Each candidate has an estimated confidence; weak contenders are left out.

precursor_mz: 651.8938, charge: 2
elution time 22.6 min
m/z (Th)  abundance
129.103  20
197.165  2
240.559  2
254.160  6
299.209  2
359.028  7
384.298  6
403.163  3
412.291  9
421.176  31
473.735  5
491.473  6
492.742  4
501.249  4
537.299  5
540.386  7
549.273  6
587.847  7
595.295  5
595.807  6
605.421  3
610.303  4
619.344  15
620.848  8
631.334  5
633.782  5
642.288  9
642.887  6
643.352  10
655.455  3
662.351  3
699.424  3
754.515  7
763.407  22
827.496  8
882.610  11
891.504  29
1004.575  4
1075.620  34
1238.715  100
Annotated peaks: b3+ (299.209), a4+ (384.298), y4-H2O+ (403.163), b4+ (412.291), y4+ (421.176), b5+ (540.386), y5+ (549.273), y11++ (587.847), p-H2O++ (642.887), y6+ (662.351), b7+ (754.515), y7+ (763.407), y8-CH4SO+ (827.496), b8+ (882.610), y8+ (891.504), y9+ (1004.575), y10+ (1075.620)
Best match: KVAIKTLKPGTM(ox)
Posterior probability: 99%
Mods: oxidation on M12
Precursor error: -0.8 ppm
Intensity explained: 45%
Backbone bonds with an ion: 8 of 11
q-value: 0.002
Precursor neutral mass: 1301.773 Da

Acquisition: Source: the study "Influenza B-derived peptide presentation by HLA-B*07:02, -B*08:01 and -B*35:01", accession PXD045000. The sample under study is from Homo sapiens. Conditions of this sample: strain: C1R.B*07:02; material: B-lymphoblastoid cells; genotype: transfected with HLA-B*07:02; treatment: uninfected; extract: HLA class I peptides immunopurified with W6/32 antibody; fraction: pool 4. The peptides were analyzed without enzymatic digestion. The mass spectrometer used for acquisition was Q Exactive.